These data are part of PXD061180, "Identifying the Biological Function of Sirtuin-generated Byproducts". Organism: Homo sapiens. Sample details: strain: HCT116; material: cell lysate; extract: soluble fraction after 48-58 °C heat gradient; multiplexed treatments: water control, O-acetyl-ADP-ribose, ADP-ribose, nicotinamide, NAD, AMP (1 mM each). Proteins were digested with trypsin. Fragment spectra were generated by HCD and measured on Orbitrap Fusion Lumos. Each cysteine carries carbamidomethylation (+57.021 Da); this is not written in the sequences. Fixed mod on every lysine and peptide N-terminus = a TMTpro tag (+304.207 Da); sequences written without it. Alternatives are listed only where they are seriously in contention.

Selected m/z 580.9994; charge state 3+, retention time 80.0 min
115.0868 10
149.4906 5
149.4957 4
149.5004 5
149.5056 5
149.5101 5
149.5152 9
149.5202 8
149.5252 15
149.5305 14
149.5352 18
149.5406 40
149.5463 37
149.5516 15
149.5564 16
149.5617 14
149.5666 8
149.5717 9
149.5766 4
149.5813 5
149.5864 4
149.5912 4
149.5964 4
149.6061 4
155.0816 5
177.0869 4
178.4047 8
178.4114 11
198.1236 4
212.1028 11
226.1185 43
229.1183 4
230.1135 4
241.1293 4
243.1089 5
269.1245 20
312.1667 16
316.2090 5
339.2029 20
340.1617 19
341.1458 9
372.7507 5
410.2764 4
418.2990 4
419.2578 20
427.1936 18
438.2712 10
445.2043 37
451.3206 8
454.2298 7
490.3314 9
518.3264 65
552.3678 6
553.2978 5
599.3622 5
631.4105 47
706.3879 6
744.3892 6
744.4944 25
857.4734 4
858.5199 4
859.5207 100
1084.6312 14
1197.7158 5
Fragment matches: 177.0869 -> y2 | 212.1028 -> int. PGG | 243.1089 -> int. GGGA | 269.1245 -> int. PGGG | 339.2029 -> int. PQL | 340.1617 -> int. PGGGA | 341.1458 -> int. DPQ | 419.2578 -> b1 | 427.1936 -> y6-H2O | 438.2712 -> int. PQLV | 445.2043 -> y6 | 454.2298 -> int. LDPQ | 490.3314 -> a2 | 518.3264 -> b2 | 631.4105 -> b3 | 744.4944 -> b4 | 859.5207 -> b5 | 1084.6312 -> b7 | 1197.7158 -> b8
Proposed peptides:
#1 NVLLDPQLVPGGGAS, secure
Matched intensity: 51%
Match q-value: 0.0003
Protein match: T-complex protein 1 subunit gamma (CCT3, P49368)
Location: 400-414
Precursor neutral mass: 1739.976 Da
Termini: one end was not made by the enzyme